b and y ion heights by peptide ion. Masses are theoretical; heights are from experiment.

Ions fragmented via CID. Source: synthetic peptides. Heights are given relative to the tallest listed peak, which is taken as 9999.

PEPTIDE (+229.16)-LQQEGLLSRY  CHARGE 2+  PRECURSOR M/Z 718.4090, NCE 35
338.182[400] y2
343.254[5000] b1
425.214[1200] y3
471.313[3899] b2
538.298[1899] y4
599.371[3899] b3
627.872[9701] b9 2+
651.382[700] y5
708.404[8998] y6
728.414[7201] b4
785.435[5000] b5
837.446[2500] y7
898.520[9999] b6
965.505[3899] y8
1011.604[7402] b7
1093.564[6801] y9
1098.636[2500] b8

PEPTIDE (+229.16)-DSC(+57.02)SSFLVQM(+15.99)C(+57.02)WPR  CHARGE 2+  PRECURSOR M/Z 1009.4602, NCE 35
345.197[3601] b1
432.229[1200] b2
458.251[1200] y3
592.260[1700] b3
618.282[1700] y4
679.292[1899] b4
765.317[1700] y5
766.324[3200] b5
793.849[200] y12 2+
837.365[500] y13 2+
893.376[3798] y6
913.392[5400] b6
992.444[3100] y7
1026.476[7597] b7
1105.528[1899] y8
1125.545[9999] b8
1252.597[1899] y9
1253.603[4899] b9
1339.629[1300] y10
1400.639[800] b10
1426.661[1200] y11
1560.669[700] b11
1586.691[700] y12
1673.723[2600] y13
1746.749[900] b12
1843.802[300] b13

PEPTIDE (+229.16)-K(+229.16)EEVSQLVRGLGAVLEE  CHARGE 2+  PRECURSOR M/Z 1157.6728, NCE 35
472.264[100] y9 2+
489.255[100] y4
560.293[300] y5
587.428[1800] b1
617.314[100] y6
685.886[400] y13 2+
686.416[800] b8 2+
716.471[2099] b2
730.398[200] y7
735.420[200] y14 2+
764.467[1400] b9 2+
787.420[400] y8
792.977[600] b10 2+
845.513[2400] b3
849.519[1100] b11 2+
864.462[600] y16 2+
878.030[1899] b12 2+
913.549[5297] b13 2+
943.521[1100] y9
944.582[1700] b4
963.083[5497] b14 2+
1019.625[5497] b15 2+
1031.614[1000] b5
1042.589[1600] y10
1084.146[9999] b16 2+
1159.672[400] b6
1272.756[1100] b7
1283.732[500] y12
1370.764[1899] y13
1371.825[1999] b8
1469.832[2099] y14
1527.926[600] b9
1584.947[200] b10
1598.875[1500] y15
1698.031[300] b11
1727.917[1200] y16

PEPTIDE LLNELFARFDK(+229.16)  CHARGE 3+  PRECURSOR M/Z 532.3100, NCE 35
227.175[500] b2
341.218[200] b3
376.276[800] y1
397.740[400] y4 2+
433.258[800] y5 2+
470.261[600] b4
479.279[600] b8 2+
491.303[300] y2
506.793[1600] y6 2+
552.814[100] b9 2+
563.335[1600] y7 2+
583.345[300] b5
610.327[300] b10 2+
627.856[1300] y8 2+
638.371[600] y3
684.877[9999] y9 2+
730.413[100] b6
741.419[700] y10 2+

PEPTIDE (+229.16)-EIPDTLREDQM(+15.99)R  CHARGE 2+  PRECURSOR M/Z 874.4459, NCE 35
359.213[1817] b1
450.213[2727] y3
472.297[1817] b2
649.843[909] b9 2+
684.377[9091] b4
695.343[2727] y11 2+
1064.515[3635] y8
1183.652[909] b8
1298.679[9999] b9

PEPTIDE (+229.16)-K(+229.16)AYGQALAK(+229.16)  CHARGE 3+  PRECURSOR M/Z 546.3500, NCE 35
188.642[200] y1 2+
280.702[900] y3 2+
294.218[800] b1 2+
316.221[1700] y4 2+
329.736[1600] b2 2+
376.276[8700] y1
380.250[100] y5 2+
408.761[300] y6 2+
411.268[3401] b3 2+
439.779[2700] b4 2+
447.313[7597] y2
490.292[3601] y7 2+
503.808[9999] b5 2+
525.811[8900] y8 2+
539.326[8900] b6 2+
560.397[4699] y3
587.428[800] b1
595.869[7597] b7 2+
631.434[8300] y4
658.465[500] b2
759.493[600] y5
816.514[1999] y6
821.529[400] b3
878.550[500] b4
979.577[500] y7
1006.609[200] b5
1050.615[400] y8
1077.646[300] b6
1190.730[200] b7
1261.767[200] b8

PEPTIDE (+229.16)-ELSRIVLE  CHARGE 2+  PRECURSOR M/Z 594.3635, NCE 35
261.145[729] y2
315.203[521] y5 2+
358.219[2291] b4 2+
359.213[2084] b1
360.213[312] y3
414.761[1250] b5 2+
415.261[2291] y7 2+
464.295[5414] b6 2+
472.297[3230] b2
473.297[1562] y4
520.837[9999] b7 2+
559.329[937] b3
629.398[208] y5
715.430[625] b4
716.430[1146] y6
828.514[625] b5
829.514[4062] y7
927.582[625] b6

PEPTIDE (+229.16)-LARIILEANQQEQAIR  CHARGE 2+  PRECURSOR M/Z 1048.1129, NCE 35
343.254[1400] b1
359.240[400] y3
414.291[1200] b2
487.299[5000] y4
529.273[700] y9 2+
555.366[400] b8 2+
570.393[2600] b3
612.387[700] b9 2+
616.341[700] y5
676.417[1400] b10 2+
683.477[1100] b4
740.446[2099] b11 2+
744.400[1300] y6
763.420[100] y13 2+
796.561[4099] b5
804.967[6098] b12 2+
841.471[1100] y14 2+
868.996[6699] b13 2+
872.458[1400] y7
876.989[1000] y15 2+
904.515[8798] b14 2+
909.645[3899] b6
961.057[4399] b15 2+
986.501[1800] y8
1038.687[6098] b7
1057.538[9999] y9
1109.724[1899] b8
1186.581[3200] y10
1223.767[2900] b9
1299.665[4599] y11
1351.826[1899] b10
1412.749[4799] y12
1479.885[1500] b11
1525.833[5497] y13
1608.927[5898] b12
1681.934[100] y14
1736.986[1800] b13
1752.972[100] y15
1808.023[1200] b14
1921.107[3899] b15

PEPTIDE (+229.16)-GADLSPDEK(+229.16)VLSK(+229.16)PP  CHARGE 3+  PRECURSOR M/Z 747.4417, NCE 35
213.123[145] y2
287.192[145] b1
358.229[290] b2
473.256[3768] b3
570.381[435] y3
586.340[870] b4
613.915[2174] y7 2+
657.413[1305] y4
673.372[1594] b5
678.437[9999] y8 2+
686.380[2319] b9 2+
735.914[1160] b10 2+
770.425[1305] b6
784.477[1449] y10 2+
792.456[2029] b11 2+
827.993[1015] y11 2+
835.972[1305] b12 2+
869.566[580] y6
884.535[4494] y12 2+
885.452[5364] b7
942.048[580] y13 2+
977.567[290] y14 2+
1014.494[2609] b8

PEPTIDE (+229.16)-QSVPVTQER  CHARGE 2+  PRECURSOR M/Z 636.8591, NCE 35
304.162[500] y2
358.229[3701] b1
432.220[300] y3
445.261[4399] b2
533.268[600] y4
544.329[9799] b3
641.382[200] b4
729.389[9999] y6
740.450[3701] b5
828.457[1700] y7
841.498[1500] b6
915.489[6401] y8
969.557[900] b7
1098.599[2800] b8

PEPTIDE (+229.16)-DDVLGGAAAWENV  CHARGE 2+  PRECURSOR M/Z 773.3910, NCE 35
232.129[408] y2
345.197[1020] b1
361.172[612] y3
460.224[204] b2
547.251[3469] y4
559.292[2245] b3
618.288[1428] y5
672.377[4489] b4
689.325[2448] y6
729.398[2245] b5
760.362[1020] y7
786.419[612] b6
817.384[816] y8
857.457[5102] b7
874.405[2448] y9
928.494[3674] b8
987.489[1837] y10
999.531[9999] b9
1185.610[3264] b10
1201.585[612] y12
1314.653[2448] b11

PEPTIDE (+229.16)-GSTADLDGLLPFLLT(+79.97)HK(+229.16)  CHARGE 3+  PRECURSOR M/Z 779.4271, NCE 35
257.171[500] y2 2+
287.192[300] b1
347.678[300] y3 2+
374.224[400] b2
376.276[7299] y1
404.220[500] y4 2+
460.762[1000] y5 2+
475.271[700] b3
513.335[4199] y2
534.296[8598] y6 2+
546.308[1300] b4
582.823[6298] y7 2+
639.365[2400] y8 2+
661.335[5097] b5
694.349[4299] y3
695.907[2300] y9 2+
724.417[3200] y10 2+
807.433[1000] y4
838.473[1899] y12 2+
889.446[3899] b7
895.986[400] y13 2+
920.517[1000] y5
931.505[1500] y14 2+
946.468[5600] b8
981.003[700] b16 2+
982.029[800] y15 2+
1025.545[500] y16 2+
1059.552[6401] b9
1067.585[2800] y6
1164.638[3798] y7
1172.636[9999] b10
1269.689[200] b11
1277.722[200] y8
1416.757[600] b12
1529.841[500] b13
1642.925[200] b14

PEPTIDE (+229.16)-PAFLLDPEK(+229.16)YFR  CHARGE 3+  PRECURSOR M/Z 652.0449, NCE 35
421.758[300] y4 2+
534.806[9999] y6 2+
886.524[3100] b6
890.508[100] b11 2+